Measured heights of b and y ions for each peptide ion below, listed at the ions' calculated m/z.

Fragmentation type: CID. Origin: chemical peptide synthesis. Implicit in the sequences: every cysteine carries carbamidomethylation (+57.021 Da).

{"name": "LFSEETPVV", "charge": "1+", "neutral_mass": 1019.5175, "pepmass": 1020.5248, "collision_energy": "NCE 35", "mz": [707.325,903.446,415.255,760.372,314.207,804.377,606.277,477.234,673.340,544.298], "intensity": [100.00,85.01,13.00,9.00,7.00,6.00,5.00,3.00,3.00,2.00], "annotation": ["b6","b8","y4","y7","y3","b7","b5","b4","y6","y5"]}

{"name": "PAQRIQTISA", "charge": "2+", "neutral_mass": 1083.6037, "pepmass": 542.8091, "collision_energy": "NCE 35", "mz": [454.769,398.227,498.285,694.399,908.531,795.447,347.703,566.341,391.219,453.257,177.087,916.521,519.277,290.171,297.156,788.462,169.097,987.558,283.674,458.764,632.361,494.283], "intensity": [100.00,77.64,70.61,62.35,44.70,39.99,28.25,18.82,15.30,15.30,12.94,11.77,7.06,4.71,4.71,4.71,3.53,3.53,2.35,2.35,2.35,1.18], "annotation": ["b8++","b7++","b9++","b6","b8","b7","b6++","b5","y4","b4","y2","y8","y5","y3","b3","y7","b2","y9","b5++","y8++","y6","y9++"]}

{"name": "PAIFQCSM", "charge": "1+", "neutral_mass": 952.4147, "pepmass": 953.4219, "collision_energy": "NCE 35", "mz": [557.308,717.339,672.248,804.371,397.121,525.180,785.332,429.250,282.181,856.369], "intensity": [100.00,97.02,79.98,68.02,43.99,39.99,33.01,25.00,14.00,6.00], "annotation": ["b5","b6","y5","b7","y3","y4","y6","b4","b3","y7"]}

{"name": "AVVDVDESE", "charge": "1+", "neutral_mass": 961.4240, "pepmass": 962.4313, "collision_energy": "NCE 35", "mz": [815.378,728.346,484.277,792.326,599.304,693.257,385.208,578.230,479.162], "intensity": [100.00,79.98,30.00,27.00,24.00,21.00,16.00,8.00,2.00], "annotation": ["b8","b7","b5","y7","b6","y6","b4","y5","y4"]}

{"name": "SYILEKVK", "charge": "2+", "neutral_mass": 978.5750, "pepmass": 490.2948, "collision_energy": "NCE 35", "mz": [729.487,616.403,251.103,365.247,503.319,364.187,833.477,374.276,446.779,252.163,606.313,477.271,246.181,147.113,734.408], "intensity": [100.00,87.01,50.98,30.00,28.00,25.00,15.00,14.00,13.00,6.00,6.00,5.00,4.00,3.00,2.00], "annotation": ["y6","y5","b2","y6++","y4","b3","b7","y3","y7++","y4++","b5","b4","y2","y1","b6"]}